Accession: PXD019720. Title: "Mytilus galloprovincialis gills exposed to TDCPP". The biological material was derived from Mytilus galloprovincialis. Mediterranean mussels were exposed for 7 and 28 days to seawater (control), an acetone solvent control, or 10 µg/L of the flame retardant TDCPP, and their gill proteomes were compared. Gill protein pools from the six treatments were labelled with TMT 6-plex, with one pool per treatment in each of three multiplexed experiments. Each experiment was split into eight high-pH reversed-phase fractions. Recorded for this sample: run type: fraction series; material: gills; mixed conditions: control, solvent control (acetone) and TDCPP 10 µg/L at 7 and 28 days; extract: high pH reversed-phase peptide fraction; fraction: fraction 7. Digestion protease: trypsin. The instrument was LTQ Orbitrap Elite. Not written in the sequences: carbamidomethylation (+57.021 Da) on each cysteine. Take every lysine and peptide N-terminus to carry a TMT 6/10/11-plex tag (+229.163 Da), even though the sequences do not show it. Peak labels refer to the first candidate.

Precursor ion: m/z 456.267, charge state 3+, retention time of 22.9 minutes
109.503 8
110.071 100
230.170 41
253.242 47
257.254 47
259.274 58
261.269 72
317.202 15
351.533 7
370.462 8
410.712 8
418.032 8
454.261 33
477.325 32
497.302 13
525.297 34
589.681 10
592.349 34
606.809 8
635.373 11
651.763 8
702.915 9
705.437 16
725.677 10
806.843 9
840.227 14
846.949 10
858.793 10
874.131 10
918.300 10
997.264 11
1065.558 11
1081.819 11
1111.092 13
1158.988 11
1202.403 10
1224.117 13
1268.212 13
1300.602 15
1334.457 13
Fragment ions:
- 477.325: y2
- 592.349: y3
- 705.437: y4
- 317.202: b1
- 454.261: b2
- 525.297: b3
- 497.302: a3
- 110.071: imm(H)
- 230.170: whole tag
Assignment: SHAHIDTK (prob. 0.99)
Modifications: only the fixed ones | Formula: C54[13C]8H101N15[15N]2O17 | Calculated monoisotopic mass: 1365.7770 Da | Intensity explained: 39% | Bond coverage: 6 of 7 | Organism: Mytilus galloprovincialis | Measured neutral mass: 1365.779 Da | Order taken from the database: T7-K8